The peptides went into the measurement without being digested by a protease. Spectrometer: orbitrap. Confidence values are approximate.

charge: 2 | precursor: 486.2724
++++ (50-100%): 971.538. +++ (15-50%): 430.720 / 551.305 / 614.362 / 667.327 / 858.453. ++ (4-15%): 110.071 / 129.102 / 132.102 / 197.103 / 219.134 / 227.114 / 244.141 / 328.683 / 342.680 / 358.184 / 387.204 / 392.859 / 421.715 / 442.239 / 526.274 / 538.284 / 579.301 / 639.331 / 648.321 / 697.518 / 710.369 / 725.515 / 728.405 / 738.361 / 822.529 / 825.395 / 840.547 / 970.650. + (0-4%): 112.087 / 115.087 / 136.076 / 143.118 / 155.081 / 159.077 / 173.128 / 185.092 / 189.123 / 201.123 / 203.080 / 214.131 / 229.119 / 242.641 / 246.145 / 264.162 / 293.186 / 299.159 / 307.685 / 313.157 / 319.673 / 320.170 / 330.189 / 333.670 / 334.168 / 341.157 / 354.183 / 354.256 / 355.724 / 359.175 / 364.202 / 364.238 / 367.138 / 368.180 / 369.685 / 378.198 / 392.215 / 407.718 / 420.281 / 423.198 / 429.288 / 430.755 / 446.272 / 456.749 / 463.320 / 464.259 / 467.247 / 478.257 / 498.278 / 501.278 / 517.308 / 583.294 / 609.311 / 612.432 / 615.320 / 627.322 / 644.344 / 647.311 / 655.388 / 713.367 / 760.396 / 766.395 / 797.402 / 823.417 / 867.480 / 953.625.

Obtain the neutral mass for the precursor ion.
Using (m/z − 1.00728) × 2, the mass is 970.530 Da.

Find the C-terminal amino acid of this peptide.
L/I = leucine or isoleucine.

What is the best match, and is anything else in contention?
SRNPATRGL (confident)

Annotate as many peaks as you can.
y1 +L at 132.10; y2 +G at 189.12; y4 +TR at 446.27; y5 +A at 517.31; y6 +P at 614.36; y6++ at 307.69; y7 +N at 728.41; b2 +SR at 244.14; b3 +N at 358.18; b5 +PA at 526.27; b6 +T at 627.32; b7++ +R at 392.22; y8-NH3 at 867.48; b2-NH3 at 227.11; b3-NH3 at 341.16; b6-H2O at 609.31; b7-NH3 at 766.40; b8-NH3 at 823.42; a3 at 330.19; a5 at 498.28; parent at 971.54; R-NH3 immonium at 112.09

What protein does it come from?
Casein kinase I isoform delta (CSNK1D, P48730), residues 318 to 326.

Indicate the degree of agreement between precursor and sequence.
Error in ppm: -0.6 (calculated m/z 486.2727).

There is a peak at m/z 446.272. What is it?
m/z 446.272 is due to y4, that is, the last 4 residues (TRGL), charge 1+.